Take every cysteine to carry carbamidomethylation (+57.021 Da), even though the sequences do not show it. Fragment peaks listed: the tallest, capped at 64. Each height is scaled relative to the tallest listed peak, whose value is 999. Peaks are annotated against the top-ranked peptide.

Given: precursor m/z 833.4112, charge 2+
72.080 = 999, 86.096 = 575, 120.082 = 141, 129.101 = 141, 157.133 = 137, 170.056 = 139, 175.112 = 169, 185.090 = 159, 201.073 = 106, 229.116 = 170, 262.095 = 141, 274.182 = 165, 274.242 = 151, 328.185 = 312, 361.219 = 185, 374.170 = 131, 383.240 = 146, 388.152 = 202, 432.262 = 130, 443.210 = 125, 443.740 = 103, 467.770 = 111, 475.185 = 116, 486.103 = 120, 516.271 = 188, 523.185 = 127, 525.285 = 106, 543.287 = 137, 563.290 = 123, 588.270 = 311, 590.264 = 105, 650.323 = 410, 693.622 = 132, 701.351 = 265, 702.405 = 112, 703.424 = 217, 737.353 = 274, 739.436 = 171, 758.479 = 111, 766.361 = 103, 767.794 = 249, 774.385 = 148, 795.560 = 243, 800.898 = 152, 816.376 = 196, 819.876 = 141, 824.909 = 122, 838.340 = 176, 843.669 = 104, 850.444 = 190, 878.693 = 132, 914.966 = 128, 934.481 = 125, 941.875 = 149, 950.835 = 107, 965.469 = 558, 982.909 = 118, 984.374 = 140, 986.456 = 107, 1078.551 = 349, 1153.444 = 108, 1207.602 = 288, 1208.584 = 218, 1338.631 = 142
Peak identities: 274.182 (y2) | 361.219 (y3) | 432.262 (y4) | 563.290 (y5) | 650.323 (y6) | 737.353 (y7) | 850.444 (y8) | 965.469 (y9) | 1078.551 (y10) | 1207.602 (y11) | 1338.631 (y12) | 229.116 (b2) | 328.185 (b3) | 588.270 (b5) | 701.351 (b6) | 816.376 (b7) | 824.909 (precursor-NH3++) | 374.170 (int(MEL)) | 475.185 (int(DVME)) | 72.080 (V immonium) | 86.096 (L/I immonium)
Proposed sequence: IDVMELDLSSMASVR
Conf.: very high
Monoisotopic mass: 1664.8113 Da
Intensity explained: 49%
Precursor neutral mass: 1664.808 Da
Residues whose order the peaks leave open: I1-D2, V14-R15

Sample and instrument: Sample: Morus alba. Conditions of this sample: material: suspension culture cells; extract: total protein, phenol extraction, tryptic digest; treatment: control (unelicited); time: 24 h. Cleaved with trypsin. Spectra were acquired by CID fragmentation; the instrument was 6550 iFunnel Q-TOF LC/MS.